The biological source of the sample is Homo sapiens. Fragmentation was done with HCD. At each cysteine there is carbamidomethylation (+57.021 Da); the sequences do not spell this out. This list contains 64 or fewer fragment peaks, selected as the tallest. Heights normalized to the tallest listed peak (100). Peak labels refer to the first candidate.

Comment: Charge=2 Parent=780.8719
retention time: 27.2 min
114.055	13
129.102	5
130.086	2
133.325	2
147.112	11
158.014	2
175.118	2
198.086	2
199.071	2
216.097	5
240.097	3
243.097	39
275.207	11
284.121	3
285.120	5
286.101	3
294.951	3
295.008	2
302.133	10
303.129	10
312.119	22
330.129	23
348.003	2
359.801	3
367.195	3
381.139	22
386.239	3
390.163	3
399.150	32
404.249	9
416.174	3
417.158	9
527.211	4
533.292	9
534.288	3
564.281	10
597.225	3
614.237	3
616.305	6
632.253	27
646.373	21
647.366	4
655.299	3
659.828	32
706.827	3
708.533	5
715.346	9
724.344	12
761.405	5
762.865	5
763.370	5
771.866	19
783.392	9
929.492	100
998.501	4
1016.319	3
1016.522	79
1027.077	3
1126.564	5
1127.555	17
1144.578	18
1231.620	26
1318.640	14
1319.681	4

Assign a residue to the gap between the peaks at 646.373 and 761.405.
The observed gap, 115.032, agrees with the residue mass of aspartate (D), 115.027.

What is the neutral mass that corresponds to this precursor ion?
It comes to 1559.729 Da, via (m/z − 1.00728) × 2.

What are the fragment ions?
114.055 [b1], 129.102 [y1-H2O], 130.086 [y1-NH3], 147.112 [y1], 198.086 [internal SQ-H2O], 216.097 [internal SQ], 243.097 [b2], 275.207 [y2], 284.121 [internal PAD], 285.120 [internal SSQ-H2O], 302.133 [a3], 303.129 [internal SSQ], 312.119 [b3-H2O], 330.129 [b3], 386.239 [y3-H2O], 390.163 [internal SSQS], 399.150 [b4-H2O], 404.249 [y3], 417.158 [b4], 527.211 [b5-H2O], 533.292 [y4], 564.281 [y10-NH3²⁺], 614.237 [b6-H2O], 616.305 [y11²⁺], 632.253 [b6], 646.373 [y5], 659.828 [y12²⁺], 715.346 [y13-H2O²⁺], 724.344 [y13²⁺], 761.405 [y6], 771.866 [p-H2O²⁺], 929.492 [y8], 998.501 [y9-H2O], 1016.522 [y9], 1126.564 [y10-H2O], 1127.555 [y10-NH3], 1144.578 [y10], 1231.620 [y11], 1318.640 [y12]

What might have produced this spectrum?
[Acetyl]-AESSQSPADLEEKK - very strong

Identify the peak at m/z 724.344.
Peak at m/z 724.344, assigned y13²⁺: the last 13 residues (ESSQSPADLEEKK), charge 2+.

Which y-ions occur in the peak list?
y1, y2, y3, y4, y5, y6, y8, y9, y10, y11, y12 and y13.

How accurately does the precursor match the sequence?
From the calculated m/z, 780.8730, an error of -1.4 ppm follows.

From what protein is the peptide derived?
Ubl carboxyl-terminal hydrolase 18 (USP18, Q9UMW8), residues 17 to 30.